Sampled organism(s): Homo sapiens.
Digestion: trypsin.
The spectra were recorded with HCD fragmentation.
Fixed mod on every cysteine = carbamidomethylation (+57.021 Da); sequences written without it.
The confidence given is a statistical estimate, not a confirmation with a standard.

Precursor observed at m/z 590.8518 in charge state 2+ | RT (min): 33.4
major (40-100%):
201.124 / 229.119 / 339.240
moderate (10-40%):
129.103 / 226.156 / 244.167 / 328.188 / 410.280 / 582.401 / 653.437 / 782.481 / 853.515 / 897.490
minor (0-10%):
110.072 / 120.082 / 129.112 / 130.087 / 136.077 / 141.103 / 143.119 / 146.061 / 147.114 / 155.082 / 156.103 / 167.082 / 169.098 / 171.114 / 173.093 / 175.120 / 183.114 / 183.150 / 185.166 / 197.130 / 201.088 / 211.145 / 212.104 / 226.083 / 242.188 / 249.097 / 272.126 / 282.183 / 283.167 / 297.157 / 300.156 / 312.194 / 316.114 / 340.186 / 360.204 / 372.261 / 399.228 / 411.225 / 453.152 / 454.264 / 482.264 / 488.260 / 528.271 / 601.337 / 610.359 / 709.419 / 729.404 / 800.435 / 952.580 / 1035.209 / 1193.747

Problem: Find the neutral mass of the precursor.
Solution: 1179.689 Da, obtained as 2 × (m/z − 1.00728).

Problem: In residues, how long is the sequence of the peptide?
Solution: A total of 11 residues.

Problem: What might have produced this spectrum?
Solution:
  DLVAQ[+0.9840]APLKPK 0.99

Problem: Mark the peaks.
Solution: 201.124 (a2), 229.119 (b2), 339.240 (internal PLK), 129.103 (y1-H2O), 582.401 (y5), 853.515 (y8), 653.437 (y6), 328.188 (b3), 244.167 (y2), 782.481 (y7), 226.156 (y2-H2O), 410.280 (internal APLK), 201.088 (internal AQ[+0.9840]), 141.103 (internal AP-CO), 211.145 (internal PL), 372.261 (y3), 171.114 (internal VA), 183.150 (internal PL-CO), 169.098 (internal AP), 282.183 (internal APL), 147.114 (y1), 272.126 (internal AQ[+0.9840]A), 952.580 (y9), 143.119 (internal VA-CO), 242.188 (internal LK), 300.156 (internal VAQ[+0.9840]), 173.093 (internal AQ[+0.9840]-CO), 399.228 (b4), 130.087 (y1-NH3), 528.271 (b5), 411.225 (internal Q[+0.9840]APL)